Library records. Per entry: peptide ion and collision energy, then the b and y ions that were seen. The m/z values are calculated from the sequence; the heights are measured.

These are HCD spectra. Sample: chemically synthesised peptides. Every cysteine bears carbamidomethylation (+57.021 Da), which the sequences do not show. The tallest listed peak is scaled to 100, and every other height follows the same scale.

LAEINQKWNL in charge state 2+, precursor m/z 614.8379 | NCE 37
132.10 13 y1
185.13 100 b2
246.14 10 y2
314.17 61 b3
432.22 4 y3
560.32 24 y4
669.36 4 b6
688.38 6 y5
797.45 2 b7
802.42 14 y6
915.50 6 y7
983.53 8 b8
1044.55 3 y8
1097.57 2 b9
1115.58 3 y9

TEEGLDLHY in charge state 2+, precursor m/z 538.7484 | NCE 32
231.10 94 b2
319.14 100 y2
360.14 7 b3
417.16 6 b4
432.22 32 y3
547.25 33 y4
660.34 9 y5
717.36 49 y6
846.40 72 y7
975.44 6 y8

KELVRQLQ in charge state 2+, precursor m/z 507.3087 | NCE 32
147.08 19 y1
258.14 5 b2
260.16 4 y2
371.23 4 b3
377.73 2 b6(2+)
388.22 2 y3
434.27 11 b7(2+)
470.30 2 b4
544.32 16 y4
643.39 31 y5
754.46 5 b6
756.47 85 y6
867.54 15 b7
885.52 100 y7

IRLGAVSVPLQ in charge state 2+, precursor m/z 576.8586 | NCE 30
147.08 66 y1
260.16 16 y2
357.21 87 y3
447.28 3 b9(2+)
456.28 2 y4
511.34 2 b5
610.40 7 b6
697.44 15 b7
796.50 100 b8
1006.64 32 b10

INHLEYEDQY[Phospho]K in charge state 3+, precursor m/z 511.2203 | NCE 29
147.11 12 y1
259.60 2 y3(2+)
304.16 3 b5(2+)
317.12 7 y4(2+)
365.19 36 b3
385.70 3 b6(2+)
390.14 42 y2
478.28 17 b4
507.73 3 b8(2+)
518.20 27 y3
607.32 70 b5
633.23 100 y4
652.76 3 y9(2+)
693.27 2 b10(2+)
709.78 18 y10(2+)
762.27 30 y5
770.38 35 b6
899.43 6 b7
925.33 14 y6
1167.46 3 y8

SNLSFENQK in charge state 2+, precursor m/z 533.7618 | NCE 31
147.11 4 y1
202.08 100 b2
275.17 5 y2
315.17 12 b3
333.17 1 y5(2+)
389.21 17 y3
402.20 3 b4
433.22 2 y7(2+)
518.26 19 y4
665.33 53 y5
752.36 88 y6
865.44 38 y7

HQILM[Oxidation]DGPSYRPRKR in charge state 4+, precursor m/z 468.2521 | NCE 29
175.12 4 y1
246.65 3 b4(2+)
266.12 11 b2
320.17 6 b5(2+)
353.88 6 y8(3+)
372.88 100 y9(3+)
377.68 3 b6(2+)
379.21 13 b3
411.23 2 y10(3+)
460.24 5 y11(3+)
481.79 4 y7(2+)
492.29 13 b4
497.93 4 y12(3+)
530.31 17 y8(2+)
535.63 9 y13(3+)
558.82 15 y9(2+)
565.96 2 b14(3+)
578.31 6 y14(3+)
616.34 11 y10(2+)
689.85 4 y11(2+)
746.40 2 y12(2+)
754.36 7 b6

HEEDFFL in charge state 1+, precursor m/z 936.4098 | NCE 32
267.11 100 b2
396.15 19 b3
511.18 68 b4
658.25 54 b5
805.32 34 b6

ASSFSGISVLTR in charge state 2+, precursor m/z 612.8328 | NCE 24
159.08 11 b2
175.12 5 y1
246.11 8 b3
276.17 12 y2
389.25 20 y3
393.18 7 b4
416.75 2 y8(2+)
480.21 10 b5
488.32 14 y4
490.28 11 y9(2+)
533.80 14 y10(2+)
537.23 4 b6
575.35 79 y5
577.31 6 y11(2+)
650.31 9 b7
688.44 19 y6
737.35 2 b8
745.46 77 y7
832.49 100 y8
836.41 1 b9
949.50 1 b10
979.56 22 y9
1066.59 17 y10
1153.62 1 y11

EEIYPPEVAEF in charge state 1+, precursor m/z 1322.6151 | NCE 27
259.09 2 b2
372.18 3 b3
632.29 2 b5
691.33 3 y6
788.38 100 y7
858.39 2 b7
951.45 8 y8
957.46 6 b8
1028.49 2 b9
1157.54 1 b10

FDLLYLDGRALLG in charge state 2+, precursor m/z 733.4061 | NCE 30
189.12 15 y2
263.10 50 b2
376.19 77 b3
489.27 16 b4
529.35 3 y5
547.29 5 b9(2+)
582.81 6 b10(2+)
586.37 41 y6
652.33 5 b5
701.39 44 y7
814.48 61 y8
977.54 100 y9
1090.63 30 y10
1093.57 4 b9
1164.60 13 b10
1203.71 7 y11
1277.69 20 b11